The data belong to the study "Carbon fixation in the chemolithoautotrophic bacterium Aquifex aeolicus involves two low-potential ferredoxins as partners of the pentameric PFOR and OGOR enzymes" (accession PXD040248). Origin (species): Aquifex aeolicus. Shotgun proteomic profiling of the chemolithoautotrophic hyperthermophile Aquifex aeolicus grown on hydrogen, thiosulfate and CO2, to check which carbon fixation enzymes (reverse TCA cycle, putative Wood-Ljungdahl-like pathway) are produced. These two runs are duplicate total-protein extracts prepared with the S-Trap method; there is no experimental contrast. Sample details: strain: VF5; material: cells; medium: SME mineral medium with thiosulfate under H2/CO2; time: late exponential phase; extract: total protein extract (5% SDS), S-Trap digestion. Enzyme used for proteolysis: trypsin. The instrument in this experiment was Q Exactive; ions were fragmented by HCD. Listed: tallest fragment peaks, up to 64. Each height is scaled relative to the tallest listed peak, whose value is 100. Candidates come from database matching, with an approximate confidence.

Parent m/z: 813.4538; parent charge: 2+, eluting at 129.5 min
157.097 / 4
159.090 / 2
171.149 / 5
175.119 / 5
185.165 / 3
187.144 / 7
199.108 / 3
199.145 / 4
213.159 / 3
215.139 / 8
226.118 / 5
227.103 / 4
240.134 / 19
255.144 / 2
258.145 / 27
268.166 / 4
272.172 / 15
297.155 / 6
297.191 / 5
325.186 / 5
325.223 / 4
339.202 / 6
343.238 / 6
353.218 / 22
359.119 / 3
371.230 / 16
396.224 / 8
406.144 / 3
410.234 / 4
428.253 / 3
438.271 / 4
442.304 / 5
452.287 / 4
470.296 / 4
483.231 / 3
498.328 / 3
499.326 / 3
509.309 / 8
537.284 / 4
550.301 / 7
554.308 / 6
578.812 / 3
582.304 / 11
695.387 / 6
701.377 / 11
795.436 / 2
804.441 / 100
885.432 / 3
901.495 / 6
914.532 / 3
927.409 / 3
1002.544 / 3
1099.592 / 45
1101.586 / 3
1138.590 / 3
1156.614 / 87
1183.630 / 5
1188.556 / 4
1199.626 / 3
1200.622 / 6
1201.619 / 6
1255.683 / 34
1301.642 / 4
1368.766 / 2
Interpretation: GVTIVGPTSLGC(+57.02)IVPR
P(correct): 0.99
Next best: none found
Modified residues: carbamidomethylation on C12; Formula: C71H124N20O21S; Monoisotopic mass: 1624.8971 Da; Precursor error: -2.5 ppm; Explained intensity: 58%; Bond coverage: 11 of 15; Protein match: Succinyl-CoA ligase alpha subunit (sucD1, O67729); Species: Aquifex aeolicus; Precursor neutral mass: 1624.893 Da
Annotated peaks:
175.119  y1
272.172  y2
701.377  y6
901.495  y8
1002.544  y9
1099.592  y10
550.301  y10^2+
1156.614  y11
578.812  y11^2+
1368.766  y13
157.097  b2
258.145  b3
371.230  b4
470.296  b5
1255.683  b13
255.144  y2-NH3
240.134  b3-H2O
353.218  b4-H2O
452.287  b5-H2O
509.309  b6-H2O
442.304  a5
185.165  int IV-CO
187.144  int TI-CO
199.108  int PT
213.159  int IV
215.139  int TI